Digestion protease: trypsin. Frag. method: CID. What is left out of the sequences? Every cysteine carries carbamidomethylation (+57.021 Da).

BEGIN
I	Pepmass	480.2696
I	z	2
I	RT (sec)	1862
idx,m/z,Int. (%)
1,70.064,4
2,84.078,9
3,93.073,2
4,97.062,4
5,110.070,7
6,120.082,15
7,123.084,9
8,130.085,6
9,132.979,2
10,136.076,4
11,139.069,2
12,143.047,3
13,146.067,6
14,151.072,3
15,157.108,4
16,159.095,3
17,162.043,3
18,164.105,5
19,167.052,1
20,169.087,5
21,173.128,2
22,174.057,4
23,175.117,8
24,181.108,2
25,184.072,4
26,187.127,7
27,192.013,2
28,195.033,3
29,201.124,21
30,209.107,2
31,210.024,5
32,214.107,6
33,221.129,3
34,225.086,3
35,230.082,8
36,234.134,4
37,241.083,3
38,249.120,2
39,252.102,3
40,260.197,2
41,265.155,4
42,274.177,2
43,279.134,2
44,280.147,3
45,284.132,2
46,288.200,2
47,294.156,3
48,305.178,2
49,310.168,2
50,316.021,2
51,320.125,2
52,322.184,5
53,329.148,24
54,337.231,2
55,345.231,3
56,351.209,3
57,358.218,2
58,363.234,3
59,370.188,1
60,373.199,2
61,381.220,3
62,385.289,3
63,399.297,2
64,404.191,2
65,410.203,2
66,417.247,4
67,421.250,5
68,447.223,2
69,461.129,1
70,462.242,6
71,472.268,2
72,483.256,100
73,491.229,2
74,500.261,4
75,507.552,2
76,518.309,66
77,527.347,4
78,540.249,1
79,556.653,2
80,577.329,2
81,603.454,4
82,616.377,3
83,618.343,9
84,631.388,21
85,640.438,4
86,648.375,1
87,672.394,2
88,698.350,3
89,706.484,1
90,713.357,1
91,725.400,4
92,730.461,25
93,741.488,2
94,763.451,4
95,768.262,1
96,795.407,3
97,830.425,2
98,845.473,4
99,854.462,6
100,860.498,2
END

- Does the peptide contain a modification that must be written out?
  None.

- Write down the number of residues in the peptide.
  Length: 8 residues.

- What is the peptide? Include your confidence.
  * NDVIPFVR (very strong, 99%)

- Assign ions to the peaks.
  175.117: y1, 421.250: y3, 518.309: y4, 631.388: y5, 730.461: y6, 845.473: y7, 329.148: b3, 157.108: y1-H2O, 70.064: imm P, 120.082: imm F

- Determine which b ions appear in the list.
  b3.

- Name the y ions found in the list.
  y1, y3, y4, y5, y6 and y7.